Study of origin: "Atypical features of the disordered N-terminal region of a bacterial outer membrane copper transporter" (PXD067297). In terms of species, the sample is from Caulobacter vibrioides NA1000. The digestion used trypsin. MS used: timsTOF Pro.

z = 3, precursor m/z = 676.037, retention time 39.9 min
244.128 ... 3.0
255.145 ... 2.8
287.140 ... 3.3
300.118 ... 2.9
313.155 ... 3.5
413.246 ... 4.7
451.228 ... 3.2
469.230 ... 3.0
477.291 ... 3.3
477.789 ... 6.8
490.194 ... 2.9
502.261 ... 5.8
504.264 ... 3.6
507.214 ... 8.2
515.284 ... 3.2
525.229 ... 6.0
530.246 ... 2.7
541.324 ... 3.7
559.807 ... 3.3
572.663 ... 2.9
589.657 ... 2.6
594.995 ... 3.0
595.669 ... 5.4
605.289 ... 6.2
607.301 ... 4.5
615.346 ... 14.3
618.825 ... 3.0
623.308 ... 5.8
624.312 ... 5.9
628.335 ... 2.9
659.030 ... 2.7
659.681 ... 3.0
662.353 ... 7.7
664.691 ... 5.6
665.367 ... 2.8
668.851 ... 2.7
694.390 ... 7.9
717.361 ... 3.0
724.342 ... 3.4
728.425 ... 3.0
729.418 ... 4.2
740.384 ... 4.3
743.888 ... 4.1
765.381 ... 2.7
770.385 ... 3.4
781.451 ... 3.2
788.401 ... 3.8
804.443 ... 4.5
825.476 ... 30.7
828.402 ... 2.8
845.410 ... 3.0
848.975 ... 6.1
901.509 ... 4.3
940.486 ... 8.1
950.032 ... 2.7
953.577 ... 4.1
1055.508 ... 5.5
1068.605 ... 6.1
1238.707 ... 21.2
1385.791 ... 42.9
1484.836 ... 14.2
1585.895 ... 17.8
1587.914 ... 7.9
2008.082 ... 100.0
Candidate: QPSQTVFGIDKPLIETPR
Confidence: confident
Could also be: none close
Molecular formula: C91H148N24O28
Share of listed intensity explained: 46%
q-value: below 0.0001
Residues the ladder does not order: Q1-S3, E15-R18
Labelled peaks:
502.261  y4
615.346  y5
728.425  y6
825.476  y7
413.246  y7^2
953.577  y8
477.291  y8^2
1068.605  y9
1238.707  y11
1385.791  y12
1484.836  y13
1585.895  y14
313.155  b3
788.401  b7
845.410  b8
255.145  y2-17
848.975  y15-17^2
525.229  b5-17
623.308  b6-18
770.385  b7-18
828.402  b8-17
940.486  b9-18
1055.508  b10-18
244.128  int. DK